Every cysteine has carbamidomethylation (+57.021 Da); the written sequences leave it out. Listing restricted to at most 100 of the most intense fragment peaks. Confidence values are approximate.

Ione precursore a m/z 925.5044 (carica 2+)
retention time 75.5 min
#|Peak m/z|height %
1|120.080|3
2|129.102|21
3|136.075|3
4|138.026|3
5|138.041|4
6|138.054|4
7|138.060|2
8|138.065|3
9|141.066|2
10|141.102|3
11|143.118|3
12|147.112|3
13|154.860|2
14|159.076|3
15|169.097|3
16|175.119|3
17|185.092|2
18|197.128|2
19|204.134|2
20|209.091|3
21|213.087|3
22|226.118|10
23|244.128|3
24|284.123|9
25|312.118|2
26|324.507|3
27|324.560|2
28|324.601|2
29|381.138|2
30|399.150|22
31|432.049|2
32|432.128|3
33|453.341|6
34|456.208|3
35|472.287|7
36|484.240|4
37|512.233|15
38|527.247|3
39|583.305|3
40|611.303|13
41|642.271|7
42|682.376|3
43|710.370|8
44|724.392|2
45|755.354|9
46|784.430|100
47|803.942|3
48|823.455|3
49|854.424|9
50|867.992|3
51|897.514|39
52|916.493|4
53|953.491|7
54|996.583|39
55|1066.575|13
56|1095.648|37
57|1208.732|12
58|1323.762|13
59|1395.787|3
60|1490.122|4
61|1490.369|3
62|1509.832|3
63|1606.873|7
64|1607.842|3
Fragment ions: y(1) (175.12); y(4) (472.29); y(8) (784.43); y(9) (897.51); y(10) (996.58); y(11) (1095.65); y(12) (1208.73); y(13) (1323.76); y(15) (1509.83); y(16) (1606.87); y(16)++ (803.94); y(17)++ (867.99); b(2) (244.13); b(4) (456.21); b(5) (527.25); b(6) (642.27); b(7) (755.35); b(8) (854.42); b(9) (953.49); b(10) (1066.58); b(2)-H2O (226.12); precursor-H2O++ (916.49); int(PA-CO) (141.10); int(PA) (169.10); int(SP) (185.09); int(PV) (197.13); int(PD) (213.09); int(PDA) (284.12); int(PDAD) (399.15); int(PDADI) (512.23); int(PDADIV) (611.30)
Leading candidate: DKPDADIVVLPAGSPVTR
Confidence in the match: 0.99
Formula: C81H136N22O27 | Explained intensity: 77% | Order taken from the database: P11-S14, P15-T17

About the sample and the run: Sample: Triticum aestivum. Sample details: material: leaf. The proteins were cleaved with trypsin. Instrument used: Orbitrap Fusion.